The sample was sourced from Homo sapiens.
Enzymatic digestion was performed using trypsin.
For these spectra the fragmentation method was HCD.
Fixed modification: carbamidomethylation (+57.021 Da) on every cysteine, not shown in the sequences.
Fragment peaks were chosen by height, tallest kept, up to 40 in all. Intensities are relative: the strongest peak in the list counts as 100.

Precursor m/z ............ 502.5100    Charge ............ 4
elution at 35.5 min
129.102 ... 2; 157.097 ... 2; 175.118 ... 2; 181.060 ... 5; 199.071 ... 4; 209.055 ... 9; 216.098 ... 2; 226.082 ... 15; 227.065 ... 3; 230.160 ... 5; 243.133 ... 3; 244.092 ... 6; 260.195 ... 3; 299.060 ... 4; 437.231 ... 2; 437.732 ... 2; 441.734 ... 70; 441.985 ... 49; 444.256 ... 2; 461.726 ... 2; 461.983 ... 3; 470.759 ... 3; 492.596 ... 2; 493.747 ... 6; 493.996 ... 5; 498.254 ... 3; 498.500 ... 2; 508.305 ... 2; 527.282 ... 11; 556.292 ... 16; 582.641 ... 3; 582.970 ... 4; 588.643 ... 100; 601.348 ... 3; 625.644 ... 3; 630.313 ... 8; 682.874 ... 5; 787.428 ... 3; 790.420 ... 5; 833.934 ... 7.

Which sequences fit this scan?
1) ENPSSQYWKEVAEKRR | 0.90

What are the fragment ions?
* 175.118 = y1
* 230.160 = y3(2+)
* 444.256 = y7(2+)
* 508.305 = y8(2+)
* 601.348 = y9(2+)
* 682.874 = y10(2+)
* 790.420 = y12(2+)
* 527.282 = y12(3+)
* 833.934 = y13(2+)
* 556.292 = y13(3+)
* 588.643 = y14(3+)
* 441.734 = y14(4+)
* 244.092 = b2
* 226.082 = b2-H2O
* 227.065 = b2-NH3
* 216.098 = a2
* 498.254 = precursor-NH3(4+)
* 441.985 = y14(4+) isotope